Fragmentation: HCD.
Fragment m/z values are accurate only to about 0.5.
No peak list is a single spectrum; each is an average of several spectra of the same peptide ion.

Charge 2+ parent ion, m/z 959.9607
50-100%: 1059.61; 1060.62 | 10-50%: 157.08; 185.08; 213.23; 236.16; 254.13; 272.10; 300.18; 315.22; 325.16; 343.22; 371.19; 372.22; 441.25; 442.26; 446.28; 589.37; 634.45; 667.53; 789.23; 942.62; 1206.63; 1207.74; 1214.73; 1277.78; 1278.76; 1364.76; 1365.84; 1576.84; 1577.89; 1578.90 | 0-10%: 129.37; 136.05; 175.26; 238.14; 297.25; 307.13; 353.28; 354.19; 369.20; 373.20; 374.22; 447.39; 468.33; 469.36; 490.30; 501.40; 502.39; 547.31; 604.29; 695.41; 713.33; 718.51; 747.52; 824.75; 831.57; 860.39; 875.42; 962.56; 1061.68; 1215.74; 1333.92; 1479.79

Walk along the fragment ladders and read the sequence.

For precursor m/z 959.9607 and charge 2+: neutral mass 1917.907 Da.

y-ion series, C-terminus onward, starting at 19.018 (water plus a proton):
y1 175.26: +156.24 = R
y? 446.28: +271.02 = possibly D + R (order not shown)
y? 547.31: +101.03 = T
y? 634.45: +87.14 = S
y? 747.52: +113.07 = L/I
y? 875.42: +127.90 = K/Q
y? 962.56: +87.14 = S
y? 1059.61: +97.05 = P
y? 1206.63: +147.02 = F
y? 1277.78: +71.15 = A
y? 1364.76: +86.98 = S
y? 1479.79: +115.03 = D
y? 1576.84: +97.05 = P
End of the y ladder to MH+: 342.07 = possibly R + W (order not shown)

In the b series, reading runs from the N-terminus and begins at a proton (1.007):
b2 185.08: +184.07 = possibly A + L/I, or P + S (order not shown)
b3 272.10: +87.02 = S
b4 343.22: +71.12 = A
b? 713.33: +370.11 = unidentified residues
b? 860.39: +147.06 = F

These steps get as far as [gap 184.07]SAPDSAFPS(K/Q)LST[gap 271.02]R, leaving the gaps open. Leu and Ile weigh the same, so both are written L.

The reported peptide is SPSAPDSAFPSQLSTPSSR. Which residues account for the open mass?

SP weighs 184.085, for the gap of 184.07.
PSS weighs 271.117, for the gap of 271.02.
The peptide's calculated mass is 1917.907 Da.

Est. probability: 0.99
Fragment annotation:
ion	m/z
a2 or y1-H2O	157.08
y1	175.26
b2	185.08
b3-H2O	254.13
b3	272.10
a4	315.22
b4-H2O	325.16
b4	343.22
y4	446.28
y4 iso1	447.39
y5	547.31
y6	634.45
b8-H2O	695.41
b8	713.33
y7	747.52
y15^2	789.23
y16^2	824.75
b9	860.39
y8	875.42
y9	962.56
y10	1059.61
y10 iso1	1060.62
y11	1206.63
y11 iso1	1207.74
y12	1277.78
y12 iso1	1278.76
y13	1364.76
y13 iso1	1365.84
y14	1479.79
y15	1576.84
y15 iso1	1577.89